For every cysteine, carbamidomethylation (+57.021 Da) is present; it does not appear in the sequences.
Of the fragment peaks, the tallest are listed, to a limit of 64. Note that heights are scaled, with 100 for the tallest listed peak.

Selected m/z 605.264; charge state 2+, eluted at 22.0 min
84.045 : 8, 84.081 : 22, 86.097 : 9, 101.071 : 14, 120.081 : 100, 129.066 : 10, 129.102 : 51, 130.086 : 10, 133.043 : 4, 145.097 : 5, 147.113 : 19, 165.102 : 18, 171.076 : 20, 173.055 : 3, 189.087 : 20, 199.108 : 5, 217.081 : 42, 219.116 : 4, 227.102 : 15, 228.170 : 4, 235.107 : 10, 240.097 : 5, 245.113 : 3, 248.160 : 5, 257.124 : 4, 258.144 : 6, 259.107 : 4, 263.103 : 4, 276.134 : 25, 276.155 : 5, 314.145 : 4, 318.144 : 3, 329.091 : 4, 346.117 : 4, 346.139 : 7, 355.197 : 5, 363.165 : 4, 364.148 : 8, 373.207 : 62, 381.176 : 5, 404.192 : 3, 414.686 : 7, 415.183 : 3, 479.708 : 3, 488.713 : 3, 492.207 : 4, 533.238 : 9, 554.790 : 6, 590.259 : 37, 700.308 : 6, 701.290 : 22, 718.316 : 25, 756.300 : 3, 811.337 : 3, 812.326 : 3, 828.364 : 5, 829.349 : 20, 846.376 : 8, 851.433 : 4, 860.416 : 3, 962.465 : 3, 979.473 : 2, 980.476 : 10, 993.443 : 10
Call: TDFQQGCPEK (confident, 99%)
Calculated monoisotopic mass: 1208.5132 Da
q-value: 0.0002
Protein match: Persulfide dioxygenase ETHE1, mitochondrial (ETHE1, A0A671Y3J4)
Observed mass: 1208.513 Da
Residues whose order the peaks leave open: T1-D2
Fragment matches:
y1: 147.113
y2: 276.155
y3: 373.207
y4: 533.238
y5: 590.259
y6: 718.316
y7: 846.376
y8: 993.443
b2: 217.081
b3: 364.148
b4: 492.207
y1-H2O: 129.102
y1-NH3: 130.086
y2-H2O: 258.144
y3-H2O: 355.197
y6-H2O: 700.308
y6-NH3: 701.290
y7-H2O: 828.364
y7-NH3: 829.349
y7-H2O²⁺: 414.686
y7-NH3²⁺: 415.183
y8-NH3²⁺: 488.713
b3-H2O: 346.139
a2: 189.087
int(PE-CO): 199.108
int(PE): 227.102
int(DF-CO): 235.107
int(QQ): 257.124
int(DF): 263.103
int(FQ): 276.134
int(QQG): 314.145
int(QGC): 346.117
int(FQQ): 404.192
immonium E-H2O: 84.045
immonium K-NH3: 84.081
immonium Q: 101.071
immonium F: 120.081
immonium C(cam): 133.043

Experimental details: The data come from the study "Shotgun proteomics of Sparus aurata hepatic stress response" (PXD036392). Material from Sparus aurata was analysed. Proteolysis: trypsin. Run on Q Exactive.